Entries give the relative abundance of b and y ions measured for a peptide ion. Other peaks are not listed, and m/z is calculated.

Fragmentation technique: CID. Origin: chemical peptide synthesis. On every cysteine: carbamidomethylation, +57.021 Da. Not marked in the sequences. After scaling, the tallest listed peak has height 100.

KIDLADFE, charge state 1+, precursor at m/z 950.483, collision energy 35
295.13,2 (y2)
357.21,8 (b3)
410.16,4 (y3)
470.30,8 (b4)
481.19,2 (y4)
541.33,27 (b5)
594.28,6 (y5)
656.36,100 (b6)
709.30,4 (y6)
803.43,86 (b7)
822.39,4 (y7)

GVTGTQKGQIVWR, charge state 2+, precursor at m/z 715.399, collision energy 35
258.14,2 (b3)
315.17,1 (b4)
361.20,19 (y2)
365.20,1 (b8^2)
416.21,4 (b5)
429.23,1 (b9^2)
443.77,4 (y7^2)
460.27,21 (y3)
507.80,6 (y8^2)
535.30,1 (b11^2)
544.27,5 (b6)
558.32,9 (y9^2)
573.35,12 (y4)
586.83,21 (y10^2)
628.34,12 (b12^2)
637.35,93 (y11^2)
672.37,6 (b7)
686.89,4 (y12^2)
701.41,11 (y5)
729.39,5 (b8)
758.43,100 (y6)
857.45,6 (b9)
886.53,42 (y7)
970.53,10 (b10)
1014.58,23 (y8)
1069.60,13 (b11)
1115.63,6 (y9)
1172.65,9 (y10)
1255.68,8 (b12)
1273.70,6 (y11)

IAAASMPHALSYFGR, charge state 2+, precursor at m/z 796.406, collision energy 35
232.14,1 (y2)
256.17,2 (b3)
327.20,1 (b4)
379.21,3 (y3)
390.20,1 (b8^2)
407.22,1 (y7^2)
414.23,4 (b5)
475.75,2 (y8^2)
482.26,1 (b10^2)
524.27,7 (y9^2)
542.27,4 (y4)
545.28,5 (b6)
589.79,3 (y10^2)
607.31,1 (b12^2)
629.30,15 (y5)
633.31,5 (y11^2)
642.33,1 (b7)
668.83,5 (y12^2)
709.35,1 (b14^2)
739.86,5 (y14^2)
742.39,12 (y6)
779.39,10 (b8)
813.43,7 (y7)
850.42,5 (b9)
950.48,5 (y8)
963.51,10 (b10)
1047.54,100 (y9)
1050.54,4 (b11)
1178.58,8 (y10)
1213.60,1 (b12)
1265.61,13 (y11)
1336.65,2 (y12)
1360.67,2 (b13)
1407.68,1 (y13)
1417.69,1 (b14)

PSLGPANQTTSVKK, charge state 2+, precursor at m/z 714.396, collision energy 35
275.21,10 (y2)
298.18,5 (b3)
355.20,10 (b4)
374.28,3 (y3)
396.23,1 (y7^2)
452.25,1 (b5)
453.26,2 (y8^2)
461.31,10 (y4)
523.29,6 (b6)
537.30,33 (y10^2)
562.36,10 (y5)
565.81,42 (y11^2)
622.35,100 (y12^2)
637.33,8 (b7)
641.34,4 (b13^2)
663.40,16 (y6)
665.87,46 (y13^2)
765.39,4 (b8)
791.46,12 (y7)
866.44,4 (b9)
905.51,24 (y8)
967.48,3 (b10)
976.54,7 (y9)
1054.52,3 (b11)
1073.59,75 (y10)
1130.62,59 (y11)
1153.58,15 (b12)
1243.70,8 (y12)
1281.68,14 (b13)
1330.73,4 (y13)

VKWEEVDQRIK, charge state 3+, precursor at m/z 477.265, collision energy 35
147.11,4 (y1)
208.65,1 (y3^2)
228.17,40 (b2)
260.20,3 (y2)
272.68,100 (y4^2)
330.20,12 (y5^2)
336.67,2 (b5^2)
379.73,66 (y6^2)
386.21,2 (b6^2)
414.25,11 (b3)
416.30,9 (y3)
443.72,2 (b7^2)
507.75,1 (b8^2)
508.77,55 (y8^2)
543.29,6 (b4)
544.36,45 (y4)
585.80,8 (b9^2)
642.34,29 (b10^2)
659.38,49 (y5)
665.86,74 (y10^2)
672.34,27 (b5)
758.45,9 (y6)
771.40,4 (b6)
886.43,41 (b7)
887.49,34 (y7)
1014.49,1 (b8)
1016.54,2 (y8)
1170.59,1 (b9)
1202.62,1 (y9)

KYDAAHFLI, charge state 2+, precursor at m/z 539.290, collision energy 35
245.19,7 (y2)
265.16,1 (y4^2)
275.14,1 (b5^2)
292.17,1 (b2)
343.67,15 (b6^2)
392.25,2 (y3)
407.19,3 (b3)
417.20,53 (b7^2)
473.74,100 (b8^2)
478.23,1 (b4)
529.31,5 (y4)
549.27,3 (b5)
600.35,2 (y5)
671.39,3 (y6)
686.33,21 (b6)
786.41,5 (y7)
833.39,17 (b7)
946.48,3 (b8)
949.48,11 (y8)

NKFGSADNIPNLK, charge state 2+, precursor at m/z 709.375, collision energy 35
243.15,11 (b2)
260.20,3 (y2)
303.16,1 (b6^2)
374.24,4 (y3)
390.21,24 (b3)
407.23,1 (y7^2)
417.69,1 (b8^2)
447.24,5 (b4)
471.29,91 (y4)
474.23,1 (b9^2)
486.26,1 (y9^2)
522.76,1 (b10^2)
534.27,4 (b5)
579.78,2 (b11^2)
584.38,6 (y5)
588.31,4 (y11^2)
605.30,6 (b6)
636.32,3 (b12^2)
652.35,22 (y12^2)
698.42,23 (y6)
720.33,12 (b7)
813.45,15 (y7)
834.37,6 (b8)
884.48,18 (y8)
947.46,58 (b9)
971.52,17 (y9)
1028.54,93 (y10)
1044.51,2 (b10)
1158.55,7 (b11)
1175.61,100 (y11)
1271.64,8 (b12)
1303.70,1 (y12)

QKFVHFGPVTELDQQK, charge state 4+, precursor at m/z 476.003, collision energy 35
147.11,1 (y1)
202.12,1 (y3^2)
214.12,1 (b5^3)
252.15,1 (b4^2)
257.16,1 (b2)
259.63,3 (y4^2)
263.15,1 (b6^3)
275.17,2 (y2)
282.15,1 (b7^3)
314.50,1 (b8^3)
316.17,26 (y5^2)
347.53,1 (b9^3)
380.70,4 (y6^2)
381.21,19 (b10^3)
394.22,1 (b6^2)
403.23,7 (y3)
404.23,3 (b3)
422.73,3 (b7^2)
424.22,15 (b11^3)
431.22,10 (y7^2)
471.25,1 (b8^2)
500.26,11 (b13^3)
503.30,1 (b4)
518.26,50 (y4)
520.79,24 (b9^2)
529.28,1 (y9^2)
542.95,6 (b14^3)
548.95,2 (y14^3)
571.31,24 (b10^2)
631.32,31 (y11^2)
631.34,31 (y5)
635.83,100 (b11^2)
640.36,1 (b5)
692.37,5 (b12^2)
749.89,1 (b13^2)
760.38,9 (y6)
787.42,1 (b6)
813.92,1 (b14^2)
844.45,1 (b7)
861.43,1 (y7)

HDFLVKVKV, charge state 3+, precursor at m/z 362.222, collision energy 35
118.09,12 (y1)
127.05,1 (b2^2)
173.13,1 (y3^2)
200.58,1 (b3^2)
237.18,10 (y4^2)
246.18,19 (y2)
253.09,45 (b2)
257.13,2 (b4^2)
286.71,17 (y5^2)
343.25,8 (y6^2)
345.25,45 (y3)
370.71,1 (b6^2)
400.16,45 (b3)
416.79,35 (y7^2)
420.24,19 (b7^2)
473.34,80 (y4)
474.30,55 (y8^2)
484.29,87 (b8^2)
513.25,100 (b4)
572.41,25 (y5)
612.31,37 (b5)
685.50,4 (y6)
740.41,8 (b6)
832.57,1 (y7)
839.48,5 (b7)

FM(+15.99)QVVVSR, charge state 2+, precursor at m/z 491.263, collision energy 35
175.12,2 (y1)
230.65,1 (y4^2)
262.15,14 (y2)
280.18,1 (y5^2)
295.11,31 (b2)
344.21,1 (y6^2)
361.22,25 (y3)
417.73,15 (y7^2)
423.17,14 (b3)
460.29,49 (y4)
522.24,18 (b4)
559.36,27 (y5)
621.31,10 (b5)
687.41,100 (y6)
720.37,8 (b6)
807.41,2 (b7)
834.45,2 (y7)